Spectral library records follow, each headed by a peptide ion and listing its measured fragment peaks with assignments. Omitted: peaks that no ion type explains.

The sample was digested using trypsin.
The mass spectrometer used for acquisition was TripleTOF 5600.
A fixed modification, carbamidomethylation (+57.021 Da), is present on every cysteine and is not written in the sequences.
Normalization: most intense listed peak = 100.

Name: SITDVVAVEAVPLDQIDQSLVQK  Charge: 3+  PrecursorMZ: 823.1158
- 173.1279 | 51 <a2>
- 201.1210 | 17 <b2>
- 229.1163 | 15 <internal VE>
- 258.1430 | 23 <y2-NH3>
- 275.1672 | 18 <y2>
- 326.1726 | 20 <internal PLD>
- 371.1902 | 21 <internal AVEA>
- 374.2361 | 42 <y3>
- 399.1887 | 23 <b4-H2O>
- 417.2027 | 15 <b4>
- 454.2242 | 31 <internal PLDQ>
- 470.2554 | 26 <internal LDQI>
- 487.3253 | 22 <y4>
- 488.2665 | 23 <a5>
- 498.2571 | 41 <b5-H2O>
- 516.2683 | 37 <b5>
- 597.3176 | 47 <b6-H2O>
- 615.3344 | 26 <b6>
- 668.3657 | 37 <b7-H2O>
- 686.3649 | 35 <b7>
- 702.4181 | 33 <y6>
- 767.4243 | 45 <b8-H2O>
- 785.4326 | 87 <b8>
- 817.4446 | 100 <y7>
- 841.9481 | 30 <y15++>
- 891.4752 | 15 <y16++>
- 896.4664 | 22 <b9-H2O>
- 930.5201 | 26 <y8>
- 985.5271 | 59 <b10>
- 1041.5580 | 18 <y9-NH3>
- 1084.5999 | 52 <b11>
- 1134.0900 | 19 <y21++>
- 1173.6138 | 40 <y10>
- 1365.7103 | 31 <y12-H2O>
- 1383.7502 | 100 <y12>
- 1482.8073 | 26 <y13>
- 1952.0529 | 24 <y18>
Estimated confidence: confident